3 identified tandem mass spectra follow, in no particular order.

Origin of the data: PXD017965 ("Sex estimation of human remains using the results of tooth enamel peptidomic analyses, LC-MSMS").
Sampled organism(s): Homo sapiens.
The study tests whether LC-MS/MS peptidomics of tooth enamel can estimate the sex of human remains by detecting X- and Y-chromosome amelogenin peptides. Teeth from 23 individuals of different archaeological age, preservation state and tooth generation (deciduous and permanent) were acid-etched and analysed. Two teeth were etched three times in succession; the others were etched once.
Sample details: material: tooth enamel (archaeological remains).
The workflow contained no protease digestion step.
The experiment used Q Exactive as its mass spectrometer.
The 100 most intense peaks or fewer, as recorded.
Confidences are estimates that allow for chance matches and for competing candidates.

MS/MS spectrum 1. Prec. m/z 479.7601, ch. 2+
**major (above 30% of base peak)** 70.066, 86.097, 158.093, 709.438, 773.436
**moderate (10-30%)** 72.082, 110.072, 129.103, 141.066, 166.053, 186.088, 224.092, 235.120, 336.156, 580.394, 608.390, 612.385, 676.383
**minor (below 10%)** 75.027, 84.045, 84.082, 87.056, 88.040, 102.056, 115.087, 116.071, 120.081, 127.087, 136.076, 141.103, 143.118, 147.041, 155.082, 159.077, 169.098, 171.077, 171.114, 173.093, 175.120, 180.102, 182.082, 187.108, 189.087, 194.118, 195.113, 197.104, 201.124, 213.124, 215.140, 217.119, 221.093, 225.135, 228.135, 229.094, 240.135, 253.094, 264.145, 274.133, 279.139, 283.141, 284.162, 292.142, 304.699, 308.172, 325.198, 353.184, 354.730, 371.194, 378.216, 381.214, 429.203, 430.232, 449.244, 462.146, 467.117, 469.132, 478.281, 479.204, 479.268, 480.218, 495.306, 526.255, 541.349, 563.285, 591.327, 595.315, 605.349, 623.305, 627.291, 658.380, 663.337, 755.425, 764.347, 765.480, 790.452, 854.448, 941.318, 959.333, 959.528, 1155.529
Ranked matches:
1) NAPARLGIM[Oxidation] (prob. 99%)
Modified residues: oxidation on M9
Formula: C40H71N13O12S
Calculated mass: 957.5066 Da
Intensity explained: 56%
Measured neutral mass: 957.506 Da
Residues the ladder does not order: N1-A2
Labelled peaks: 166.053 [y1], 279.139 [y2], 336.156 [y3], 449.244 [y4], 605.349 [y5], 676.383 [y6], 773.436 [y7], 186.088 [b2], 283.141 [b3], 102.056 [y1-CH4SO], 215.140 [y2-CH4SO], 541.349 [y5-CH4SO], 612.385 [y6-CH4SO], 709.438 [y7-CH4SO], 87.056 [a1], 158.093 [a2], 240.135 [int APA], 325.198 [int PAR], 495.306 [int PARLG], 608.390 [int PARLGI], 70.066 [P immonium], 86.097 [L/I immonium]

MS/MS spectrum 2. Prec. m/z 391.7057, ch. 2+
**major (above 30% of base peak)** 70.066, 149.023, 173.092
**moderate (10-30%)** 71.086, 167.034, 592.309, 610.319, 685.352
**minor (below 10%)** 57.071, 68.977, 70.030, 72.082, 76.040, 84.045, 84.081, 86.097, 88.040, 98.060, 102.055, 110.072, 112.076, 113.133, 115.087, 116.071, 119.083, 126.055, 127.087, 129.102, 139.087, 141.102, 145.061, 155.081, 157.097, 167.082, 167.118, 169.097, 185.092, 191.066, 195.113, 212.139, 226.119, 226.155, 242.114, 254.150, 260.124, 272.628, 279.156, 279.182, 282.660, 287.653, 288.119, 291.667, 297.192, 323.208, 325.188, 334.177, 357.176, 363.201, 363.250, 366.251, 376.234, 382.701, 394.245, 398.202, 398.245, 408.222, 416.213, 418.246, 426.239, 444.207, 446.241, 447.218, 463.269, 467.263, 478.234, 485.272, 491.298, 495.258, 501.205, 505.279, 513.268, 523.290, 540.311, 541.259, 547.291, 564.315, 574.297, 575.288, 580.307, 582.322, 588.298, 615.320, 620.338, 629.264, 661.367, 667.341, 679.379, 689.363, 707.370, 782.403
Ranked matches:
1) PPKAESPG (prob. 99%)
Modified residues: none
Formula: C34H55N9O12
Calculated mass: 781.3970 Da
Intensity explained: 53%
Measured neutral mass: 781.397 Da
Residues the ladder does not order: none
Labelled peaks: 76.040 [y1], 173.092 [y2], 260.124 [y3], 588.298 [y6], 685.352 [y7], 195.113 [b2], 323.208 [b3], 394.245 [b4], 523.290 [b5], 610.319 [b6], 707.370 [b7], 155.081 [y2-H2O], 242.114 [y3-H2O], 667.341 [y7-H2O], 334.177 [y7-H2O++], 376.234 [b4-H2O], 505.279 [b5-H2O], 592.309 [b6-H2O], 689.363 [b7-H2O], 167.118 [a2], 366.251 [a4], 582.322 [a6], 679.379 [a7], 382.701 [parent-H2O++], 782.403 [parent], 157.097 [int SP-CO], 167.082 [int SP-H2O], 185.092 [int SP], 226.155 [int PK], 288.119 [int AES], 297.192 [int PKA], 416.213 [int KAES], 513.268 [int PKAES], 70.066 [P immonium], 84.045 [E-H2O immonium], 84.081 [K-NH3 immonium], 102.055 [E immonium]

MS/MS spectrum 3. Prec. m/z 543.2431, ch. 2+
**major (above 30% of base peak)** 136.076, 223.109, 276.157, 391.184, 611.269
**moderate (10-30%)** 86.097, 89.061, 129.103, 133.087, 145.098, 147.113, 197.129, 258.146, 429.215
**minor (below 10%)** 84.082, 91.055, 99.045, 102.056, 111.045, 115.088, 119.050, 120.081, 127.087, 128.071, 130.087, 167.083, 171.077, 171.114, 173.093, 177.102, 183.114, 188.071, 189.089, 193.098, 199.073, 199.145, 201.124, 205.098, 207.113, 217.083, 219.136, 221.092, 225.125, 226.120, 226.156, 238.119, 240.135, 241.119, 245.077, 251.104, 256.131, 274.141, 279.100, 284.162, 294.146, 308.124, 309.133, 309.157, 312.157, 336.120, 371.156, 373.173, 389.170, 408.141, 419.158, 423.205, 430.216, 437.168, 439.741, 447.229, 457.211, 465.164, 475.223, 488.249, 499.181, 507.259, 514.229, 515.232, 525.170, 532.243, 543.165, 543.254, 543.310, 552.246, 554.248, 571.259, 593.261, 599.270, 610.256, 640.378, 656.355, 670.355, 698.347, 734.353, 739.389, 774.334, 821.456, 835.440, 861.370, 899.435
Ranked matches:
1) [Gln->pyro-Glu]-QLSYGYDEK (prob. 99%)
Modified residues: cyclisation to pyroglutamate on the N-terminus
Formula: C49H68N10O18
Calculated mass: 1084.4713 Da
Intensity explained: 67%
Measured neutral mass: 1084.472 Da
Residues the ladder does not order: Q1-L2
Labelled peaks: 147.113 [y1], 276.157 [y2], 391.184 [y3], 554.248 [y4], 611.269 [y5], 774.334 [y6], 861.370 [y7], 225.125 [b2], 312.157 [b3], 475.223 [b4], 532.243 [b5], 129.103 [y1-H2O], 130.087 [y1-NH3], 258.146 [y2-H2O], 373.173 [y3-H2O], 593.261 [y5-H2O], 207.113 [b2-H2O], 294.146 [b3-H2O], 457.211 [b4-H2O], 514.229 [b5-H2O], 197.129 [a2], 284.162 [a3], 447.229 [a4], 183.114 [int LS-H2O], 193.098 [int YG-CO], 201.124 [int LS], 217.083 [int DE-CO], 221.092 [int YG], 223.109 [int SY-CO], 245.077 [int DE], 251.104 [int SY], 279.100 [int YD], 308.124 [int SYG], 336.120 [int GYD], 408.141 [int YDE], 465.164 [int GYDE], 499.181 [int YGYD], 84.082 [K-NH3 immonium], 86.097 [L/I immonium], 102.056 [E immonium], 136.076 [Y immonium], 515.232 [b5-H2O iso1]